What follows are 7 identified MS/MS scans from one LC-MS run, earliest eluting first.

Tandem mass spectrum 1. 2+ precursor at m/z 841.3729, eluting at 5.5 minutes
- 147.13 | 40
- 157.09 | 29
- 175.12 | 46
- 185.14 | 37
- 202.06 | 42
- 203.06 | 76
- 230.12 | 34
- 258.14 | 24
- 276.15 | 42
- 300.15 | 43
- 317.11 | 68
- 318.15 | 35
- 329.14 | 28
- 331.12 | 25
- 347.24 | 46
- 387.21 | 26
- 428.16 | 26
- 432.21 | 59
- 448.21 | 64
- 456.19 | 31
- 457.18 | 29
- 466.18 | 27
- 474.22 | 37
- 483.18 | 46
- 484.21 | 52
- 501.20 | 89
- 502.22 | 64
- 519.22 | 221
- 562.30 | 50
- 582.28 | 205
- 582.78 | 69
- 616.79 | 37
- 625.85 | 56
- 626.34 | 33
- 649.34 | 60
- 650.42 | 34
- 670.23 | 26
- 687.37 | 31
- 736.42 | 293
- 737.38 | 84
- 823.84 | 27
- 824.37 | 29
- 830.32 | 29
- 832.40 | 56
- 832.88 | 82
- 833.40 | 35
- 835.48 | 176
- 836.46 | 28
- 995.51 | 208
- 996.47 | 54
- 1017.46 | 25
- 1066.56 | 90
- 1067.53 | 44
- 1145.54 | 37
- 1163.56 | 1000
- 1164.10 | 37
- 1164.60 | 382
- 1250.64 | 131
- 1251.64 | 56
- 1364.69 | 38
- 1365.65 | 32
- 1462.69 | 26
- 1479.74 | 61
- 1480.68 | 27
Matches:
#1 TTDNSPAC[+57.0215]VSSNTAEK: 0.99
Calculated mass: 1680.7261 Da | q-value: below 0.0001 | Protein match: Uncharacterized protein (Nmar_1149, A9A5P0) | Location: 205-220
Ions assigned:
147.13 → y1+
175.12 → a2+
185.14 → b2-H2O+
203.06 → b2+
258.14 → y2-H2O+
276.15 → y2+
300.15 → b3-H2O+
318.15 → b3+
329.14 → y3-H2O+
347.24 → y3+
432.21 → b4+
448.21 → y4+
501.20 → b5-H2O+
519.22 → b5+
562.30 → y5+
582.28 → y11++
625.85 → y12++
649.34 → y6+
670.23 → b7-NH3+
687.37 → b7+
736.42 → y7+
737.38 → y7+ 13C
830.32 → b8-NH3+
832.40 → p-H2O++
835.48 → y8+
836.46 → y8+ 13C
995.51 → y9+
996.47 → y9+ 13C
1066.56 → y10+
1067.53 → y10+ 13C
1145.54 → y11-H2O+
1163.56 → y11+
1250.64 → y12+
1251.64 → y12+ 13C
1364.69 → y13+
1365.65 → y13+ 13C
1462.69 → y14-NH3+
1479.74 → y14+
1480.68 → y14+ 13C

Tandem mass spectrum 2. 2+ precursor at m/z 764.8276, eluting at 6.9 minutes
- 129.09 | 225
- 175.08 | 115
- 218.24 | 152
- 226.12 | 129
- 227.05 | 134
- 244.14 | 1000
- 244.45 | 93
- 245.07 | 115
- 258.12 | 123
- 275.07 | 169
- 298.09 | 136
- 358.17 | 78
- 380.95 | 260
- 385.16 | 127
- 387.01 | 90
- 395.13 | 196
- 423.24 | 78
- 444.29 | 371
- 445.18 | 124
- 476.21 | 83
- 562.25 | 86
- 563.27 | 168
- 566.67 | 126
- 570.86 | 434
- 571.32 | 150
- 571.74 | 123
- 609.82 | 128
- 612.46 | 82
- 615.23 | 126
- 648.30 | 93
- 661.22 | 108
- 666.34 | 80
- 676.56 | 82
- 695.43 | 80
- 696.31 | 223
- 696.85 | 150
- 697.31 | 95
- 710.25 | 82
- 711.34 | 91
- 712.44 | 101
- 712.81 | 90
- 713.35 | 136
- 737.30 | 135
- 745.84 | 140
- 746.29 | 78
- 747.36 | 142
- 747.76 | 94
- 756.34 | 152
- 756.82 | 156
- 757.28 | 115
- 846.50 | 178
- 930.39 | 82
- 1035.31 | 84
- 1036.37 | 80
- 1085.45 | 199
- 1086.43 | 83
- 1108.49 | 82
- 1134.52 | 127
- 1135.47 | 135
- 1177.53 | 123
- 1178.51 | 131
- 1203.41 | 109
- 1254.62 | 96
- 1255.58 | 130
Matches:
#1 HHQC[+57.0215]ASC[+57.0215]GFPEAK: 0.90
Calculated mass: 1527.6347 Da | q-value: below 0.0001 | Protein match: Large ribosomal subunit protein eL37 (rpl37e, A9A2Y8) | Location: 32-44
Ions assigned:
129.09 → y1-H2O+
218.24 → y2+
275.07 → b2+
385.16 → b3-H2O+
444.29 → y4+
445.18 → y4+ 13C
563.27 → b4+
648.30 → y6+
696.31 → y12++
1085.45 → b9+
1086.43 → b9+ 13C
1108.49 → y10-H2O+
1254.62 → y11+

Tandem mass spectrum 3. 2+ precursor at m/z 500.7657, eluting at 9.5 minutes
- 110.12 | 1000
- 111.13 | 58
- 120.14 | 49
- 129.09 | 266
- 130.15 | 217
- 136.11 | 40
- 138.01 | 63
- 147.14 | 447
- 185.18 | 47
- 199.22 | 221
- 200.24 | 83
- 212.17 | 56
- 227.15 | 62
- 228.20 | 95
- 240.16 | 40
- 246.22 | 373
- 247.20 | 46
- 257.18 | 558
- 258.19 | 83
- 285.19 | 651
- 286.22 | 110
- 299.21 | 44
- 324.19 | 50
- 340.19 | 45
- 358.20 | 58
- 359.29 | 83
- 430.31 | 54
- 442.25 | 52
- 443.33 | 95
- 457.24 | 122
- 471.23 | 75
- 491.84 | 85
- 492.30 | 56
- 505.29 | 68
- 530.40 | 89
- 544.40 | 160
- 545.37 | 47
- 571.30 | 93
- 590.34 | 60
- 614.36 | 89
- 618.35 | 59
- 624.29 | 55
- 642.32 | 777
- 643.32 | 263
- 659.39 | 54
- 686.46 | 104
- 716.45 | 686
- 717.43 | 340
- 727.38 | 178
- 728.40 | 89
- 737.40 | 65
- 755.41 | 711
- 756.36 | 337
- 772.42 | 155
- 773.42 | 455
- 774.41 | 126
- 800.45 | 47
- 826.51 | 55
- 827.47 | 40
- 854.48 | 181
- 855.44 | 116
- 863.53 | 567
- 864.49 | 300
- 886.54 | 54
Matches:
#1 HFGDGGAIVK: 0.99
Calculated mass: 999.5138 Da | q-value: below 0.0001 | Protein match: Large ribosomal subunit protein uL2 (rpl2, A9A141) | Location: 113-122
Ions assigned:
120.14 → Imm-F
129.09 → y1-H2O+
147.14 → y1+
228.20 → y2-H2O+
246.22 → y2+
257.18 → a2+
285.19 → b2+
324.19 → b3-H2O+
359.29 → y3+
430.31 → y4+
457.24 → b4+
491.84 → p-H2O++
544.40 → y6+
545.37 → y6+ 13C
571.30 → b6+
614.36 → a7+
624.29 → b7-H2O+
642.32 → b7+
643.32 → b7+ 13C
659.39 → y7+
716.45 → y8+
717.43 → y8+ 13C
727.38 → a8+
737.40 → b8-H2O+
755.41 → b8+
756.36 → b8+ 13C
826.51 → a9+
854.48 → b9+
855.44 → b9+ 13C
863.53 → y9+
864.49 → y9+ 13C

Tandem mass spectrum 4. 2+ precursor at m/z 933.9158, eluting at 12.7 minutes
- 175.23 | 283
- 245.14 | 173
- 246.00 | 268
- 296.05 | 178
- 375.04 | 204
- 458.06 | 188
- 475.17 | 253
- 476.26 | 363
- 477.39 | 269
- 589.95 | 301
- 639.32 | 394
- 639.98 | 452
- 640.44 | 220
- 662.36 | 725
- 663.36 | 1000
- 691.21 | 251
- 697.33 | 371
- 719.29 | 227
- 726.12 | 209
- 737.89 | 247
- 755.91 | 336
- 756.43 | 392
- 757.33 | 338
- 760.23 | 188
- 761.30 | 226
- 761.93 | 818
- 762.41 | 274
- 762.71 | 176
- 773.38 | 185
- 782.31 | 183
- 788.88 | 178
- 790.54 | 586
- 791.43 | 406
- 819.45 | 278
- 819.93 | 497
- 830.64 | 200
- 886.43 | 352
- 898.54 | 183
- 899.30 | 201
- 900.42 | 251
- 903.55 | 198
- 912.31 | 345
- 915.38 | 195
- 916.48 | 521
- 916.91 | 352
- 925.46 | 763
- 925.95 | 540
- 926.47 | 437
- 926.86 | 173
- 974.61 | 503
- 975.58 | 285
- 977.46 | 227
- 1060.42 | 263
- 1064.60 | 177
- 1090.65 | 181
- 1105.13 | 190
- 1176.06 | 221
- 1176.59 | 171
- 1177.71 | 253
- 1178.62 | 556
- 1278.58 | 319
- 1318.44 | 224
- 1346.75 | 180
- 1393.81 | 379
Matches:
#1 DDDEDTSDALKGESTIR: 0.99
Calculated mass: 1865.8127 Da | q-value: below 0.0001 | Protein match: Threonine--tRNA ligase (thrS, A9A2B1) | Location: 141-157
Ions assigned:
175.23 → y1+
475.17 → b4+
476.26 → y4+
639.32 → y12++
662.36 → y6+
691.21 → b6+
697.33 → y13++
760.23 → b7-H2O+
761.30 → y14++ or b7-NH3+
773.38 → y7-NH3+
790.54 → y7+
903.55 → y8+
974.61 → y9+
975.58 → y9+ 13C
1176.59 → y11+

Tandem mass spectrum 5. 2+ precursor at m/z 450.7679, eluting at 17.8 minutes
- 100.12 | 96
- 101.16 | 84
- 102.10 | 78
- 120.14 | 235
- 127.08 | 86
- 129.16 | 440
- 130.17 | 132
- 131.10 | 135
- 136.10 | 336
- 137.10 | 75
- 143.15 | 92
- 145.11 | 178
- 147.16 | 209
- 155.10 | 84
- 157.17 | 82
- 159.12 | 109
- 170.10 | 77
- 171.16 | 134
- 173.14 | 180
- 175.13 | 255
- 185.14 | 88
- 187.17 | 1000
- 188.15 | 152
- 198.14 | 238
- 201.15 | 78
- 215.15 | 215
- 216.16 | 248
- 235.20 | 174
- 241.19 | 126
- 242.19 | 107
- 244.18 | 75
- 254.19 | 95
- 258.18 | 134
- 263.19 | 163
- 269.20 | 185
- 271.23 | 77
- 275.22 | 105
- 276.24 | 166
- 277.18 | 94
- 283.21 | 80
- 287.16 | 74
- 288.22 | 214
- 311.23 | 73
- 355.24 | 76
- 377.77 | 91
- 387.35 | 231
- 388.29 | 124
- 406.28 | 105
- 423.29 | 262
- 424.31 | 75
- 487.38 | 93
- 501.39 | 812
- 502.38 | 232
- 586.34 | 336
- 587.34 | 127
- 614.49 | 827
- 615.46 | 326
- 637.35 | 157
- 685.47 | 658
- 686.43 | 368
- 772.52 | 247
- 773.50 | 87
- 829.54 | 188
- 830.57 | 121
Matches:
#1 AGSALNVLR: 0.99
Calculated mass: 899.5189 Da | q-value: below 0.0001 | Protein match: Aconitate hydratase (Nmar_1482, A9A4S4) | Location: 744-752
Ions assigned:
129.16 → b2+
157.17 → y1-H2O+
175.13 → y1+
198.14 → b3-H2O+
216.16 → b3+
269.20 → b4-H2O+
271.23 → y2-NH3+
287.16 → b4+
288.22 → y2+
387.35 → y3+
501.39 → y4+
502.38 → y4+ 13C
614.49 → y5+
615.46 → y5+ 13C
685.47 → y6+
686.43 → y6+ 13C
772.52 → y7+
773.50 → y7+ 13C
829.54 → y8+
830.57 → y8+ 13C

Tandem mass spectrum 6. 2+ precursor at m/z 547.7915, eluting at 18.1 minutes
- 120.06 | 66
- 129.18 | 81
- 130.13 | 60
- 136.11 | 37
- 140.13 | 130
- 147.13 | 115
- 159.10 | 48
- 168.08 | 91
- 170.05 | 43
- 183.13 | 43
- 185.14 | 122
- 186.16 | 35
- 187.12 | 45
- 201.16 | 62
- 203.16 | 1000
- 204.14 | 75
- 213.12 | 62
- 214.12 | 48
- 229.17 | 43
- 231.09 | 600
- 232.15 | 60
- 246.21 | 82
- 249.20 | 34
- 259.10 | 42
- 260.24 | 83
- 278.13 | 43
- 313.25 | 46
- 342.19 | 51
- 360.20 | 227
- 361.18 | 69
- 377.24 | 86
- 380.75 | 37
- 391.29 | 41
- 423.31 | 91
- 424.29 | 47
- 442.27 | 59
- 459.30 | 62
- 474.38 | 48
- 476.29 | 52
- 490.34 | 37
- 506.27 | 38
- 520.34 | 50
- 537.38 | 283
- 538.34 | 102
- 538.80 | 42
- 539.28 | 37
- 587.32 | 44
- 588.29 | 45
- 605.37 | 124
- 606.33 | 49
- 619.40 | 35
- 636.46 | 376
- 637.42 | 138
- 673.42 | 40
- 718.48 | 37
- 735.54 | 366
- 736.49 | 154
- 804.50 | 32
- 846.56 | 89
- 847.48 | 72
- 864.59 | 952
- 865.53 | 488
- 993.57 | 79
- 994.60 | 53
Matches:
#1 TEEVVNYIK: 0.99
Calculated mass: 1093.5655 Da | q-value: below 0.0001 | Protein match: Prephenate dehydrogenase (Nmar_0545, A9A228) | Location: 247-255
Ions assigned:
129.18 → y1-H2O+
136.11 → Imm-Y
147.13 → y1+
203.16 → a2+
213.12 → b2-H2O+
231.09 → b2+
260.24 → y2+
342.19 → b3-H2O+
360.20 → b3+
361.18 → b3+ 13C
423.31 → y3+
459.30 → b4+
520.34 → y4-NH3+
537.38 → y4+
538.34 → y4+ 13C
538.80 → p-H2O++
619.40 → y5-NH3+
636.46 → y5+
637.42 → y5+ 13C
718.48 → y6-NH3+
735.54 → y6+
736.49 → y6+ 13C
846.56 → y7-H2O+
864.59 → y7+
865.53 → y7+ 13C
993.57 → y8+
994.60 → y8+ 13C

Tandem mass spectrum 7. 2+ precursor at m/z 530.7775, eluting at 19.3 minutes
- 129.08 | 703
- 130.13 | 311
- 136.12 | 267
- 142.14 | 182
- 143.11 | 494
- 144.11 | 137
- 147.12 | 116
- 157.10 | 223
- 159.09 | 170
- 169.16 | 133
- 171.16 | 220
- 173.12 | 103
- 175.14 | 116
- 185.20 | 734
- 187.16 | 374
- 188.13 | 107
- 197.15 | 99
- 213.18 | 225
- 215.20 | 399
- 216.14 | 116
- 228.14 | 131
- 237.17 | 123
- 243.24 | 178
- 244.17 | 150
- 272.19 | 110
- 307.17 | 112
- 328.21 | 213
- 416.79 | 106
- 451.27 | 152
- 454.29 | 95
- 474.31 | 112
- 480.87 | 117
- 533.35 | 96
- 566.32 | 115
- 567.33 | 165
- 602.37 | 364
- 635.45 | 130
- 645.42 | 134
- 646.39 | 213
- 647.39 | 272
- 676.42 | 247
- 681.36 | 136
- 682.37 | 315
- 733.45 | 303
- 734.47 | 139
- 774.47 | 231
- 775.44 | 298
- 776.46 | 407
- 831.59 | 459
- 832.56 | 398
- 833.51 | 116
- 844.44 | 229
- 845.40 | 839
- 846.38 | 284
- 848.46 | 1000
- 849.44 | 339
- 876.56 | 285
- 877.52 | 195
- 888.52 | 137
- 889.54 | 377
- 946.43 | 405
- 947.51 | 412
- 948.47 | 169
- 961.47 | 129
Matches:
#1 VIDMGAGLER: 0.99
Calculated mass: 1059.5383 Da | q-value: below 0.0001 | Protein match: Alanine--tRNA ligase (alaS, A9A565) | Location: 242-251
Ions assigned:
157.10 → y1-H2O+
175.14 → y1+
185.20 → a2+
213.18 → b2+
328.21 → b3+
474.31 → y4+
602.37 → y6+
733.45 → y7+
734.47 → y7+ 13C
848.46 → y8+
849.44 → y8+ 13C
961.47 → y9+

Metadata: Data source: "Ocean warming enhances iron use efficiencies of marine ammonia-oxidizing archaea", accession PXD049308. The sample material stems from Nitrosopumilus maritimus SCM1. Mid-exponential cells; proteins extracted by modified bead-beating method, trypsin digested; LC-MS/MS on Dionex nanoLC coupled to Thermo Orbitrap Fusion. Experimental condition: strain: SCM1; material: whole cells; medium: trace metal clean medium with 1 mM ammonia. Digest: trypsin. These spectra were measured on Orbitrap Fusion. Low-resolution MS/MS; allow 0.5 m/z on fragment masses.